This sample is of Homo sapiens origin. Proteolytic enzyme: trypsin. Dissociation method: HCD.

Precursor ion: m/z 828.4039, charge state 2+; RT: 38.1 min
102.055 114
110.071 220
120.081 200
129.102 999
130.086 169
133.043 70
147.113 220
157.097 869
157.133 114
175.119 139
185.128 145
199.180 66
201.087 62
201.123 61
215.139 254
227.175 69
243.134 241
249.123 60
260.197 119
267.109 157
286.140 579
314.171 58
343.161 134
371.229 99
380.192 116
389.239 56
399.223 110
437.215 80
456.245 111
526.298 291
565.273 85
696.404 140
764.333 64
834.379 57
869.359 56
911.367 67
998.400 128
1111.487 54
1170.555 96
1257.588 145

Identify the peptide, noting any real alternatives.
(+43.01)-LELSGC(+57.02)EQGLHEIK, 99%

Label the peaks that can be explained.
* 147.113 = y1
* 260.197 = y2
* 389.239 = y3
* 526.298 = y4
* 696.404 = y6
* 1170.555 = y10
* 1257.588 = y11
* 157.097 = b1
* 286.140 = b2
* 399.223 = b3
* 130.086 = y1-NH3
* 129.102 = a1
* 371.229 = a3
* 201.123 = int LS
* 215.139 = int EL-CO
* 243.134 = int EL
* 267.109 = int HE
* 380.192 = int LHE
* 437.215 = int GLHE
* 102.055 = imm. E
* 110.071 = imm. H
* 133.043 = imm. C(cam)

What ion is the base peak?
m/z 129.102 is a1: the first residue (L), charge 1+, minus CO.

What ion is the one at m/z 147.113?
The ion y1 accounts for m/z 147.113: the last residue (K), charge 1+.